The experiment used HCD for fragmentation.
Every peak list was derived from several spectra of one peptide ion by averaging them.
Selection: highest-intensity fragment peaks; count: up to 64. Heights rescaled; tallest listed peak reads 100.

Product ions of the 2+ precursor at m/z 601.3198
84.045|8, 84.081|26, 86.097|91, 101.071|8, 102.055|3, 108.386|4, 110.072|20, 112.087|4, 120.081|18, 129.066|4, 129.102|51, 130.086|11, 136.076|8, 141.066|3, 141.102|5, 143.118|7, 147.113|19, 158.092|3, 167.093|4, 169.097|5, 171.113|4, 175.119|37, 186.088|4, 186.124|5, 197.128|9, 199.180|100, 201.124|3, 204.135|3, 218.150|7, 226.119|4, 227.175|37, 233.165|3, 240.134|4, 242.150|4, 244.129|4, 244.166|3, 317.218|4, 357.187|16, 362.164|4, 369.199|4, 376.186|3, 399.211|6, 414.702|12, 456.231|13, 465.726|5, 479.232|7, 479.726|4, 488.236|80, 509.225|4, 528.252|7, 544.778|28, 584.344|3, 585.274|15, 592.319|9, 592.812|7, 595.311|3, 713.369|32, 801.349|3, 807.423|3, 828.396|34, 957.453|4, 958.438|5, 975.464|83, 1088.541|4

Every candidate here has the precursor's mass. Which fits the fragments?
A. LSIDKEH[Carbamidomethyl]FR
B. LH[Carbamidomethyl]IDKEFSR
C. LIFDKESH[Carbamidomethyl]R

Result: C, LIFDKESH[Carbamidomethyl]R.

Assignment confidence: 0.95
Explained peaks: immonium E-H2O 84.045, immonium K-NH3 84.081, immonium L/I 86.097, immonium E 102.055, immonium H 110.072, immonium R-NH3 112.087, immonium F 120.081, y1-NH3 158.092, y1 175.119, a2 199.180, b2 227.175, int. DK 244.129, y5 2+ 357.187, y2 369.199, int. IFD 376.186, y6 2+ 414.702, y3 456.231, y7-H2O 2+ 479.232, y7-NH3 2+ 479.726, y7 2+ 488.236, y8 2+ 544.778, y4 585.274, prec-H2O 2+ 592.319, prec-NH3 2+ 592.812, y5 713.369, y6 828.396, y7-H2O 957.453, y7-NH3 958.438, y7 975.464, y8 1088.541